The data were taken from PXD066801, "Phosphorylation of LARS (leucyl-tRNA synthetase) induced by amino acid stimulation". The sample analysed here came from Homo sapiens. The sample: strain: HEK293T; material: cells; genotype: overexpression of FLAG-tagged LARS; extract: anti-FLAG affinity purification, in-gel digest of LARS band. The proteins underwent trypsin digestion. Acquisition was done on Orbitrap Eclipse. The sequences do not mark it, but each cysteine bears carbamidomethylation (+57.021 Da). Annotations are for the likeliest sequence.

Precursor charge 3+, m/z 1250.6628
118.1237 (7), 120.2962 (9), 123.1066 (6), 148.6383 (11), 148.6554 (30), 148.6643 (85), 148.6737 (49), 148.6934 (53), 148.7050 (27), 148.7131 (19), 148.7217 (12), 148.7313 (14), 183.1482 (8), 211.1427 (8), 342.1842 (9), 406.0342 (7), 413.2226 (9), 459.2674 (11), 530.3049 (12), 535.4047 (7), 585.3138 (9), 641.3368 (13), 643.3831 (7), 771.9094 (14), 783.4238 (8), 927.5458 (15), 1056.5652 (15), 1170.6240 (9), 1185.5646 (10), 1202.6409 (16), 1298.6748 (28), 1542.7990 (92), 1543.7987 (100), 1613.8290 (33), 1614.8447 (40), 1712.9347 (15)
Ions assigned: y4 at 459.2674, y5 +A at 530.3049, y6 +I at 643.3831, y9 +GQV at 927.5458, y11 +FQ at 1202.6409, y14 +PNE at 1542.7990, y14^2 at 771.9094, y15 +A at 1613.8290, y16 +V at 1712.9347, b8 at 783.4238, b10 +CI at 1056.5652, b12 +LE at 1298.6748, PIM internal at 342.1842, PIMA internal at 413.2226, PIMAVE internal at 641.3368, y14 13C at 1543.7987, y15 13C at 1614.8447
Top candidate: QALANATLCILEPIMAVEVVAPNEFQGQVIAGINR (very likely)
Modifications: only the fixed ones
Precursor error: +0.6 ppm
Intensity explained: 53%
Bonds covered: 11 of 34
Protein match: Elongation factor G, mitochondrial (GFM1, Q96RP9)
Location: 636-670
Organism: Homo sapiens
Measured neutral mass: 3748.967 Da
Order not fixed by the main ion series: Q1-L8, C9-I10, L11-E12, P13-V19, P22-E24, F25-Q26, G27-V29, G32-R35